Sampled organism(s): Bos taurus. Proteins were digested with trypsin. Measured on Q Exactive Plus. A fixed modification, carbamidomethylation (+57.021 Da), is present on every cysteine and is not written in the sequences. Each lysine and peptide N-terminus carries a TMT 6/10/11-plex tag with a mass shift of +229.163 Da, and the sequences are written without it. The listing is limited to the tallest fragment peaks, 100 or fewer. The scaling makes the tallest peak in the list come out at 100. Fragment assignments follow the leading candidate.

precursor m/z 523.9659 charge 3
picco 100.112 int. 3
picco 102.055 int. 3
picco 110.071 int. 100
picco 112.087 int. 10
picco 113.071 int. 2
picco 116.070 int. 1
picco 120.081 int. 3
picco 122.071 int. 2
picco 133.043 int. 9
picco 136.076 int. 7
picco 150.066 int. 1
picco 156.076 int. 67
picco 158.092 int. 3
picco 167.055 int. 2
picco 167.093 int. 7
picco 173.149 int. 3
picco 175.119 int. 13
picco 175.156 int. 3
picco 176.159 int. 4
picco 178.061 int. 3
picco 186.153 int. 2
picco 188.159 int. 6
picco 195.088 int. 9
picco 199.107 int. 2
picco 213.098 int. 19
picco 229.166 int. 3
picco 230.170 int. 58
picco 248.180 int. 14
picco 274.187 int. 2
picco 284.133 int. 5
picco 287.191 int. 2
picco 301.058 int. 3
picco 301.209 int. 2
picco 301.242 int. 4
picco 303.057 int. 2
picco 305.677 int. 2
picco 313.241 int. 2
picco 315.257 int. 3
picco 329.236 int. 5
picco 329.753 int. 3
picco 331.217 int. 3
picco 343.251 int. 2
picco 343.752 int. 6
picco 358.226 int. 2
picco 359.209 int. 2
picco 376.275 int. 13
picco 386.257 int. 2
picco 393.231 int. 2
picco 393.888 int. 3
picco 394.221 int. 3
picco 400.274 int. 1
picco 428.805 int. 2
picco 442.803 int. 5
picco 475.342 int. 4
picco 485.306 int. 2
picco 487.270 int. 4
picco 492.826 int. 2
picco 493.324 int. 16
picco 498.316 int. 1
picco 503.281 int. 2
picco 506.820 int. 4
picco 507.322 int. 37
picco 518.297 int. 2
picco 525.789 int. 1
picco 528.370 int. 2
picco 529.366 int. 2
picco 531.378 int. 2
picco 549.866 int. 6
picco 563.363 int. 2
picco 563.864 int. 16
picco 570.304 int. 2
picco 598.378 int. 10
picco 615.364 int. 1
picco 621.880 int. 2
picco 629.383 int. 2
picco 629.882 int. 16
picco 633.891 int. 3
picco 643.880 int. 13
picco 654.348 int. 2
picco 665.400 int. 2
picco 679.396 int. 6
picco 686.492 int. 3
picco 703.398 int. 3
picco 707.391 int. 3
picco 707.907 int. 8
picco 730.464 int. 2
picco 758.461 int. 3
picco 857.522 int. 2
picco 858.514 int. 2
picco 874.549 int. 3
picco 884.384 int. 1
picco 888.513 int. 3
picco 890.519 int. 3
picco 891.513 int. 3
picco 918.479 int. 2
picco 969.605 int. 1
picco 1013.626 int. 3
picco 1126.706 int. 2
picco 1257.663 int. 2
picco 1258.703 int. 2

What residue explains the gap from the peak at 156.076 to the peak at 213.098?
That is a gap of 57.022, so it matches glycine (G) (residue mass 57.021).

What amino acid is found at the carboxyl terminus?
Histidine (H)

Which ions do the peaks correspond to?
110.071  imm H
156.076  y_1
230.170  cleaved tag
507.322  b_5(2+)
213.098  y_2
563.864  b_6(2+)
643.880  b_7(2+)
133.043  imm C(cam)
195.088  y_2-H2O
707.907  b_9(2+)
343.752  b_2(2+)
679.396  b_8(2+)
329.236  b_1
442.803  b_4(2+)
284.133  y_3
301.242  a_1
102.055  imm E
1013.626  b_5
686.492  b_2
199.107  internal PT
518.297  prec-NH3(3+)
1126.706  b_6
884.384  y_8
498.316  b_5-H2O(2+)

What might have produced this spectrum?
VKPTELCAGH - 0.99

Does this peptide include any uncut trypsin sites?
None present.

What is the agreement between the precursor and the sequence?
Calculation gives m/z 523.9656, hence an error of +0.5 ppm.

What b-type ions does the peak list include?
b1, b2, b4, b5, b6, b7, b8 and b9.